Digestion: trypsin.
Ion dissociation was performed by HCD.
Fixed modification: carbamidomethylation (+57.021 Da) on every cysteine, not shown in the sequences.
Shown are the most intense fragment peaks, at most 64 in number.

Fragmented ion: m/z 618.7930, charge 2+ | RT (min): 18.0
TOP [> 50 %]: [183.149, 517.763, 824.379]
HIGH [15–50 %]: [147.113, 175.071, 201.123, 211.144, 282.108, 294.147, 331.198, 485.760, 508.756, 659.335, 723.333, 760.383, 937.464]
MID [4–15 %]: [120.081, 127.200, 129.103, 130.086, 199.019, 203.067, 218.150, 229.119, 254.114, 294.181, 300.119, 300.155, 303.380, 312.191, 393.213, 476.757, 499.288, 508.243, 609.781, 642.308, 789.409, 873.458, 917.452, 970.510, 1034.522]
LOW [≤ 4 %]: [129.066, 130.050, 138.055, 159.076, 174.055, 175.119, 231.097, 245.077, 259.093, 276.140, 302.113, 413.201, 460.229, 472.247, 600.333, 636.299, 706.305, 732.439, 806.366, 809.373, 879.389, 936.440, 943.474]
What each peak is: 147.113 y1 | 294.147 y2 | 393.213 y3 | 508.243 y4 | 636.299 y5 | 723.333 y6 | 824.379 y7 | 937.464 y8 | 1034.522 y9 | 517.763 y9(2+) | 203.067 b2 | 300.119 b3 | 413.201 b4 | 129.103 y1-18 | 130.086 y1-17 | 276.140 y2-18 | 659.335 y6-64 | 706.305 y6-17 | 760.383 y7-64 | 806.366 y7-18 | 460.229 y8-18(2+) | 485.760 y9-64(2+) | 508.756 y9-18(2+) | 282.108 b3-18 | 175.071 a2 | 609.781 precursor-18(2+) | 183.149 int PL-28 | 211.144 int PL | 294.181 int PLT-18 | 312.191 int PLT | 642.308 int PLTSQD
Interpretation: DSPLTSQDVM[Oxidation]K
Confidence in the match: high, 99%
Precursor mass error: +0.9 ppm; Matched intensity: 73%; Observed mass: 1235.571 Da; Peptide ends: one end was not made by the enzyme; Residues whose order the peaks leave open: D1-S2